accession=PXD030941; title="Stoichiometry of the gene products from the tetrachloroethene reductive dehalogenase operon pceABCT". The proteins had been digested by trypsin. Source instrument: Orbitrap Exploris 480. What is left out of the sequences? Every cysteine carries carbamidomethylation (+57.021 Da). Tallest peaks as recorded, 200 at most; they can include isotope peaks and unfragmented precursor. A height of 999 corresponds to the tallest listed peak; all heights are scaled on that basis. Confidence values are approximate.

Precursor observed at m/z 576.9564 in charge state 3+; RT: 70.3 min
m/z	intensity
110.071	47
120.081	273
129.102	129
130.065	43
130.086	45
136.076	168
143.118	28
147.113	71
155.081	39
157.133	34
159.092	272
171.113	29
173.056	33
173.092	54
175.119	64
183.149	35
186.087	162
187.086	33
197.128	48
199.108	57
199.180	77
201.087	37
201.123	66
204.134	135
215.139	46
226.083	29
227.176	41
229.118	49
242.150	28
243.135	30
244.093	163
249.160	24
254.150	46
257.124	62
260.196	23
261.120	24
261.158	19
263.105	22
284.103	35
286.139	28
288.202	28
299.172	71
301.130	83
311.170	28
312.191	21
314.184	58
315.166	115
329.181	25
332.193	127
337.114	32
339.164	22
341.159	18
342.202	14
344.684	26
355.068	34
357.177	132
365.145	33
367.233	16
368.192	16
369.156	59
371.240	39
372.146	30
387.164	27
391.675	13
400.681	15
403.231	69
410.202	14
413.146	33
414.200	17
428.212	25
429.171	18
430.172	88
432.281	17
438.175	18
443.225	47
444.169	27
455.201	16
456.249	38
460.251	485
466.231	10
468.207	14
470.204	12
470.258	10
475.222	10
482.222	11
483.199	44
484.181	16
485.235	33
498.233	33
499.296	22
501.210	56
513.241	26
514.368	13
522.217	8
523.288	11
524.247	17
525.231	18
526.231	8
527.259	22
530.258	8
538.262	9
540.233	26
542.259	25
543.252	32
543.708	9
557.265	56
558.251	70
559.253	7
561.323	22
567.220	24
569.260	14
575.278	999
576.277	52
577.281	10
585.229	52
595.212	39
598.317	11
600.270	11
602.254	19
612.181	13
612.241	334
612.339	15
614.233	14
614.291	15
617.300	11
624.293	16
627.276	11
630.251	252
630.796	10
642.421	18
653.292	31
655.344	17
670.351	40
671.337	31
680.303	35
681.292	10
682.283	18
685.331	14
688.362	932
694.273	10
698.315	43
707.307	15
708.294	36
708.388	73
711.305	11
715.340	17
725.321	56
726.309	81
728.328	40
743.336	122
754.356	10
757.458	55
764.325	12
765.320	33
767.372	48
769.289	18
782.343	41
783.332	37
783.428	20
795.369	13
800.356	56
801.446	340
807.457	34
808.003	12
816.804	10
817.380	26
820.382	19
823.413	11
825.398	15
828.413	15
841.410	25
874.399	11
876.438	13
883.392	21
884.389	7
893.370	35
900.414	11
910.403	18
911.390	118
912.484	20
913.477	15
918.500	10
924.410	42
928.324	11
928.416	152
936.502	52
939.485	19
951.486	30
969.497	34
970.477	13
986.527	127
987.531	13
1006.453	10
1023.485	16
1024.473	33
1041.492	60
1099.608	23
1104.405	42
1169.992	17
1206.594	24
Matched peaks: 147.113 = y1 +K | 204.134 = y2 +G | 332.193 = y3 +Q | 403.231 = y4 +A | 460.251 = y5 +G | 575.278 = y6 +D | 688.362 = y7 +L | 344.684 = y7^2 | 801.446 = y8 +I | 986.527 = y10 +GQ | 1099.608 = y11 +L | 201.087 = b2 +EA | 387.164 = b3 +W | 501.210 = b4 +N | 630.251 = b5 +E | 743.336 = b6 +L | 800.356 = b7 +G | 928.416 = b8 +Q | 1041.492 = b9 +I | 129.102 = y1-H2O | 130.086 = y1-NH3 | 314.184 = y3-H2O | 315.166 = y3-NH3 | 443.225 = y5-NH3 | 557.265 = y6-H2O | 558.251 = y6-NH3 | 670.351 = y7-H2O | 671.337 = y7-NH3 | 783.428 = y8-H2O | 912.484 = y9-NH3 | 456.249 = y9-H2O^2 | 969.497 = y10-NH3 | 369.156 = b3-H2O | 483.199 = b4-H2O | 484.181 = b4-NH3 | 612.241 = b5-H2O | 725.321 = b6-H2O | 726.309 = b6-NH3 | 782.343 = b7-H2O | 783.332 = b7-NH3 | 910.403 = b8-H2O | 911.390 = b8-NH3 | 1023.485 = b9-H2O | 1024.473 = b9-NH3 | 173.092 = a2 | 602.254 = a5 | 715.340 = a6 | 143.118 = internal-LG-CO | 171.113 = internal-LG | 173.056 = internal-DG | 186.087 = internal-GQ | 199.180 = internal-IL-CO | 201.123 = internal-LD-CO | 215.139 = internal-EL-CO | 226.083 = internal-NE-H2O | 227.176 = internal-IL | 229.118 = internal-LD | 242.150 = internal-QI | 243.135 = internal-EL | 244.093 = internal-NE | 257.124 = internal-GAQ | 286.139 = internal-LDG | 299.172 = internal-LGQ | 301.130 = internal-WN | 339.164 = internal-NEL-H2O | 342.202 = internal-ILD | 357.177 = internal-NEL | 414.200 = internal-NELG | 428.212 = internal-ELGQ | 430.172 = internal-WNE | 470.258 = internal-QILD | 543.252 = internal-WNEL | 159.092 = imm W | 559.253 = y6-NH3 iso1 | 576.277 = y6 iso1 | 577.281 = y6 iso2 | 987.531 = y10 iso1
What it could be: {"EAWNELGQILDGAQGK": 0.99}
Modifications: none | Formula: C75H117N21O26 | Calculated mass: 1727.8479 Da | Order taken from the database: E1-A2